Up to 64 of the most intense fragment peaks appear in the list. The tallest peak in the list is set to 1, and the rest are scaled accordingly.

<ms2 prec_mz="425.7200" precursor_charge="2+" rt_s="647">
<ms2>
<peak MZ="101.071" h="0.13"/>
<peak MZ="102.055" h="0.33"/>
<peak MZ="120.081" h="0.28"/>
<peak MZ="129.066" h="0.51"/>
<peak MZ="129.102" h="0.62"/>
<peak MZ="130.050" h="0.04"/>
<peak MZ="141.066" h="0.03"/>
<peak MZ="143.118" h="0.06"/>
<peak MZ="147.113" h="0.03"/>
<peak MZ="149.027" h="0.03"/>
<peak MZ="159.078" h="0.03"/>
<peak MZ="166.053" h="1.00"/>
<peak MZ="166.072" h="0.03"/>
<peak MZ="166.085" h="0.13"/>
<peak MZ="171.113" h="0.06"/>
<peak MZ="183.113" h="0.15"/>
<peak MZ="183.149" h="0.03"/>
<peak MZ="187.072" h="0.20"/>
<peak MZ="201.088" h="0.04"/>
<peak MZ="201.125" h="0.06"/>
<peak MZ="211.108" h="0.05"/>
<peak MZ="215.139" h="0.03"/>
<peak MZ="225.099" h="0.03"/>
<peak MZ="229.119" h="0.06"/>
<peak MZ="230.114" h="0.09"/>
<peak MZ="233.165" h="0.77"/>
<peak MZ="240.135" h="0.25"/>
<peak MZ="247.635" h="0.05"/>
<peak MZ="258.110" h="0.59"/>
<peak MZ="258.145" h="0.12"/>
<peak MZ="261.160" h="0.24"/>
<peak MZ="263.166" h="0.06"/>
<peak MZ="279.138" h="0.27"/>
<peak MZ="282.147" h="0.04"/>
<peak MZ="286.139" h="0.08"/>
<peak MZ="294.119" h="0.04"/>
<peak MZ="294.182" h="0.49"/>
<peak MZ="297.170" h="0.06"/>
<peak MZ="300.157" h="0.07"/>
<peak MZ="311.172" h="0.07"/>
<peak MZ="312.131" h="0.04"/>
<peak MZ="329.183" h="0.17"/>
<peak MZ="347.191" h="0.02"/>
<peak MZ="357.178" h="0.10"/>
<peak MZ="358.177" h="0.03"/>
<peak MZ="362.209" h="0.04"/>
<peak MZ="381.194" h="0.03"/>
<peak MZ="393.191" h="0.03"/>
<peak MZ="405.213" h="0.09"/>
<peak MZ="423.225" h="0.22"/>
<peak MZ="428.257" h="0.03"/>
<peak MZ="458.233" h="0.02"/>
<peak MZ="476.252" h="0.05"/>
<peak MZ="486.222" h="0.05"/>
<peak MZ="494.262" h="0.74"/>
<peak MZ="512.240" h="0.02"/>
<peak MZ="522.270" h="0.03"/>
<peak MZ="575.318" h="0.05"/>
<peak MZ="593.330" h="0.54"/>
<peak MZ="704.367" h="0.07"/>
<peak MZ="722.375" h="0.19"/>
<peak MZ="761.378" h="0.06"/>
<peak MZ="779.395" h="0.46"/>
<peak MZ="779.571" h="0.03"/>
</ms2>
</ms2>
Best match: AGEVAEKF
Certainty: 99%
Theoretical neutral mass: 849.4232 Da
Cleavage: one end was not made by the enzyme
Labelled peaks:
494.262 y4
258.110 b3
593.330 y5
129.066 b2
294.182 y2
779.395 y7
102.055 imm E
120.081 imm F
240.135 internal EK-H2O
423.225 y3
187.072 internal GE
722.375 y6
329.183 a4
101.071 a2
166.085 y1
258.145 internal EK
357.178 b4
230.114 a3
405.213 y3-H2O
286.139 internal GEV
300.157 internal EVA
704.367 y6-H2O
761.378 y7-H2O
143.118 internal VA-CO
201.125 internal EV-CO
297.170 y5 2+
229.119 internal EV
171.113 internal VA
476.252 y4-H2O
211.108 internal EV-H2O
247.635 y4 2+
575.318 y5-H2O
201.088 internal AE
282.147 internal EVA-H2O
381.194 y7-H2O 2+
159.078 internal GE-CO

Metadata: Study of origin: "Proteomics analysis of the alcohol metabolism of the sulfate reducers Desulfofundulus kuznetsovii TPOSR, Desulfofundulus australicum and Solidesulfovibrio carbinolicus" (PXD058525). Mid-exponential cells pelleted, sonicated, reduced (DTT), urea-denatured, acrylamide-alkylated, protein aggregation capture on magnetic beads, on-bead trypsin digestion, C8 cleanup; label-free nLC-MS/MS on Orbitrap Exploris 480. Conditions of this sample: organism: Desulfofundulus kuznetsovii; strain: TPOSR; material: cells; genotype: wild type; treatment: electron donor: lactate (control); dose: 20 mM; time: mid-exponential phase; setting: 55 °C. Proteolysis was carried out with trypsin. Fragmentation by HCD; spectra measured on Orbitrap Exploris 480.